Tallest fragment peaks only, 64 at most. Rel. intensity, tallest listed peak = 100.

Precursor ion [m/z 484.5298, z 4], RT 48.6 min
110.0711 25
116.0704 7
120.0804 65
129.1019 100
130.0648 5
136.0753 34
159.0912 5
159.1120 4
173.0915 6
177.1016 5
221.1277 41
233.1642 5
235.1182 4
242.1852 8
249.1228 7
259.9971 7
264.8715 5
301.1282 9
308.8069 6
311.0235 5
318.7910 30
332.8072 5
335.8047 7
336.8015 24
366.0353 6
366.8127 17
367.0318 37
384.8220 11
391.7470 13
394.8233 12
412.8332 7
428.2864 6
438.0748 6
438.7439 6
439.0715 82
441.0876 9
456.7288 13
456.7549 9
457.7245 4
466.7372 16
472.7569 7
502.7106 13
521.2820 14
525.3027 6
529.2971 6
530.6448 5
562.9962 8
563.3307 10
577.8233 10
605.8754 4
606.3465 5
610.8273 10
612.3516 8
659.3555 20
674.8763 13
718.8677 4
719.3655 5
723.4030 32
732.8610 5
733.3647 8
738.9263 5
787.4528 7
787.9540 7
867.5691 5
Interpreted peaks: 110.0711 -> H immonium | 116.0704 -> y1 | 120.0804 -> F immonium | 136.0753 -> Y immonium | 221.1277 -> a2 | 235.1182 -> y2-18 | 249.1228 -> b2 | 521.2820 -> y8^2 | 525.3027 -> y12^3 | 562.9962 -> y13^3 | 563.3307 -> y13^3 iso1 | 577.8233 -> y9^2 | 659.3555 -> y10^2 | 723.4030 -> y11^2 | 787.4528 -> y12^2 | 787.9540 -> y12^2 iso1
Candidate: TFLKKYLYEIARRHP [99%]
PTMs: none; Theoretical neutral mass: 1934.0890 Da; Explained intensity: 33%; Backbone bonds with an ion: 7 of 14; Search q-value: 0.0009; Residues whose order the peaks leave open: T1-F2, Y8-H14

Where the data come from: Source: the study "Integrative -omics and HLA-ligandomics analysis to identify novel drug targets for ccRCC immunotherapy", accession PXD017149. Biological source: Homo sapiens. HLA ligandomics of clear cell renal cell carcinoma tumors, paired non-tumor kidney tissue and benign tissues was used to find tumor-exclusive HLA-presented peptides. These were intersected with ccRCC-enriched pathway genes from transcriptomics to propose immunotherapy targets. Conditions of this sample: material: tumor tissue; clinical group: clear cell renal cell carcinoma; extract: HLA class II peptides (Tü39 and L243 immunoprecipitation). Peptides analyzed as is, no protease digest. Data were collected with HCD fragmentation on LTQ Orbitrap.